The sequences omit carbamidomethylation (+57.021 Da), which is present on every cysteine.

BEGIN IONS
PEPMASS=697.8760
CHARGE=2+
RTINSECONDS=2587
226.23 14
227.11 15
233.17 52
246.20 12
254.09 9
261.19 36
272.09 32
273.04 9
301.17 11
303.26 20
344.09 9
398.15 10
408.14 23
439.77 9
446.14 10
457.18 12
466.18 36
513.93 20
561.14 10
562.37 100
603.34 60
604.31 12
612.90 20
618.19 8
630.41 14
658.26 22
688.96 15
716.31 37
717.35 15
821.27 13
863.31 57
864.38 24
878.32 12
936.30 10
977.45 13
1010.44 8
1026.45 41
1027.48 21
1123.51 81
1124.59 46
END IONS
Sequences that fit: {"GLTPYFLHYGVK": "99%"}
Modifications: none
Precursor mass error: -1.4 ppm
Matched intensity: 67%
Bond coverage: 9 of 11
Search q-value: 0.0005
From protein: ESX secretion system protein YukC (yukC, P71070)
Taxon: Bacillus subtilis
Observed mass: 1393.737 Da
Fragment ions:
246.20 y2
254.09 b3-H2O
272.09 b3
303.26 y3
466.18 y4
513.93 y8(2+)
562.37 y9(2+)
603.34 y5
604.31 y5 13C
612.90 y10(2+)
688.96 p-H2O(2+)
716.31 y6
717.35 y6 13C
863.31 y7
864.38 y7 13C
1026.45 y8
1027.48 y8 13C
1123.51 y9
1124.59 y9 13C

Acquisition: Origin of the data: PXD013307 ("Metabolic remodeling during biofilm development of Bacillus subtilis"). The sample derives from Bacillus subtilis subsp. subtilis NCIB 3610 = ATCC 6051 = DSM 10. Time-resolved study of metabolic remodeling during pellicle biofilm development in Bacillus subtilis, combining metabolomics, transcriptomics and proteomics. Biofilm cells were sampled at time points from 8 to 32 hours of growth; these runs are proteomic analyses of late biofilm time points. Sample conditions: strain: NCIB 3610; material: pellicle biofilm cells; time: 28 h. The peptides result from digestion with trypsin. The data were collected using HCD fragmentation. Fragment masses are of low resolution, good to about 0.5 m/z.